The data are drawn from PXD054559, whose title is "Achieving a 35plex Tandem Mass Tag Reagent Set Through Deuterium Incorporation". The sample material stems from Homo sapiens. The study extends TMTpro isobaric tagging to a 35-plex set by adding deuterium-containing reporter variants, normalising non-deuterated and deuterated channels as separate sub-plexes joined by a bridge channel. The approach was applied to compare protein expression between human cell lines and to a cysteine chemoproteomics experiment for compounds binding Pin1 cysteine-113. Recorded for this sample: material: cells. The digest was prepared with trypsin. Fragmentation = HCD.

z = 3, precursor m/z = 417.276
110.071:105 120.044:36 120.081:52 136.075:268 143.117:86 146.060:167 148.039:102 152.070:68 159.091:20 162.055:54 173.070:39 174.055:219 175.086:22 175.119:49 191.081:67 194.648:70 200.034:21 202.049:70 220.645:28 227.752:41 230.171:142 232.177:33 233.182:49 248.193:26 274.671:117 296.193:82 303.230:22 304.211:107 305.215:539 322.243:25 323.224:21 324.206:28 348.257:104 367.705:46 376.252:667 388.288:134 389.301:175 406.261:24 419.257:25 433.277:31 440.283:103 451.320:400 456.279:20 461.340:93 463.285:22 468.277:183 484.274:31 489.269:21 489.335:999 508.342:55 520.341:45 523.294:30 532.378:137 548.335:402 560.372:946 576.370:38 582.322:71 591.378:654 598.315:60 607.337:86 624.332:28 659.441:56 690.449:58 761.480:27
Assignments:
451.32: y1+
520.34: y2+
591.38: y3+
296.19: y3++
690.45: y4+
761.48: y5+
376.25: b1+
489.34: b2+
560.37: b3+
659.44: b4+
348.26: a1+
461.34: a2+
532.38: a3+
305.22: tag ion
Shortlist:
* [TMTpro]-ALAVAS[Dehydrated]K[TMTpro] - very likely, 90%
Molecular formula: C45[13C]14H102N10[15N]4O14
Calculated monoisotopic mass: 1248.8051 Da
Share of listed intensity explained: 56%
Cleavages seen: 6 of 6
Measured neutral mass: 1248.806 Da
Stretches of unproven order: none